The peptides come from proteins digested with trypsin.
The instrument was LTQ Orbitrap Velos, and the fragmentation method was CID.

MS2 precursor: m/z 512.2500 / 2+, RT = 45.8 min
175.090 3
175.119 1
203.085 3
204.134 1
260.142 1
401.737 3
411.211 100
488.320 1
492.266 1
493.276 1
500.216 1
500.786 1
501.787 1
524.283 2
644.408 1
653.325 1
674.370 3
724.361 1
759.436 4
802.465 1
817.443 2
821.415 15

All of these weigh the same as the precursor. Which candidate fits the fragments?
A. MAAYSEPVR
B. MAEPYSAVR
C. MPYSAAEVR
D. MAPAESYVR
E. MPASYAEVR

Candidate D, MAPAESYVR. Per candidate, the matched b and y ions number 4 for A, 4 for B, 1 for C, 8 for D and 2 for E.

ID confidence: secure
Identified fragments:
| m/z | ion |
|---|---|
| 411.21 | y7(2+) |
| 821.42 | y7 |
| 203.09 | b2 |
| 175.09 | a2 |
| 524.28 | y4 |
| 500.22 | b5 |
| 653.33 | y5 |
| 175.12 | y1 |
| 724.36 | y6 |